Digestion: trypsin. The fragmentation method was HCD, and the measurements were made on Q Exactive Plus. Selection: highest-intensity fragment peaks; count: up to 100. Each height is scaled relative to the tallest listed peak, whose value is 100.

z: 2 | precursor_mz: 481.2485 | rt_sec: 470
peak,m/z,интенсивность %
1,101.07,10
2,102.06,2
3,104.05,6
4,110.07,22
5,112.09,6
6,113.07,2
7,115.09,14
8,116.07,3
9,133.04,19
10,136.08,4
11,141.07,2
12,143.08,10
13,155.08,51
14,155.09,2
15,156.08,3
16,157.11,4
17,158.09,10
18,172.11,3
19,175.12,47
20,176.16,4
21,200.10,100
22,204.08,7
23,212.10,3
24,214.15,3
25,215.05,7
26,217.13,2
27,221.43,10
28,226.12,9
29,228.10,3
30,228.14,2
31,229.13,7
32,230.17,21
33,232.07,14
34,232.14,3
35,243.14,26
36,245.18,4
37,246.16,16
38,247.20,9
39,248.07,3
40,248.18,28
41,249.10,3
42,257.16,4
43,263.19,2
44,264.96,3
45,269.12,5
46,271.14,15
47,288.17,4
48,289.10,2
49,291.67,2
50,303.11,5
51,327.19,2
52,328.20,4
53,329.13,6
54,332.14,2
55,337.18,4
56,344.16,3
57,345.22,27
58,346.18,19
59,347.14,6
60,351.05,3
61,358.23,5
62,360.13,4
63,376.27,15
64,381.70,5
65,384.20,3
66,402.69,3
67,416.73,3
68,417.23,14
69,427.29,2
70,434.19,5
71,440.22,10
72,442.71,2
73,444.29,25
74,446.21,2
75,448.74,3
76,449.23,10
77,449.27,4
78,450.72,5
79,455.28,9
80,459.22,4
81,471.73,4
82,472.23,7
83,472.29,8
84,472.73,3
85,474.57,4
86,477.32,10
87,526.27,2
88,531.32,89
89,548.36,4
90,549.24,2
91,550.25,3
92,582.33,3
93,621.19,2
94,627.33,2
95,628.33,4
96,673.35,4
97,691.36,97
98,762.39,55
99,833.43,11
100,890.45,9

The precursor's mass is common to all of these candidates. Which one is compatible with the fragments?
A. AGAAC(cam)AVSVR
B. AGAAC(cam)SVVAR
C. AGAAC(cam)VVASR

It is B, AGAAC(cam)SVVAR. Counting the matched b and y ions gives 10 for A, 13 for B and 10 for C.

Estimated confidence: firm, 99%
Marked peaks:
175.12 y(1) +R
246.16 y(2) +A
345.22 y(3) +V
444.29 y(4) +V
531.32 y(5) +S
691.36 y(6) +C(cam)
346.18 y(6)(2+)
762.39 y(7) +A
381.70 y(7)(2+)
833.43 y(8) +A
890.45 y(9) +G
200.10 b(3) +AGA
271.14 b(4) +A
157.11 y(1)-18
158.09 y(1)-17
228.14 y(2)-18
229.13 y(2)-17
328.20 y(3)-17
257.16 y(5)-18(2+)
673.35 y(6)-18
337.18 y(6)-18(2+)
101.07 a(2)
172.11 a(3)
243.14 a(4)
115.09 internal AA-28
143.08 internal AA
204.08 internal AC(cam)-28
232.07 internal AC(cam)
248.07 internal C(cam)S
303.11 internal AAC(cam)
329.13 internal C(cam)SV-18
347.14 internal C(cam)SV
360.13 internal GAAC(cam)
446.21 internal C(cam)SVV
112.09 Imm-R-17
133.04 Imm-C(cam)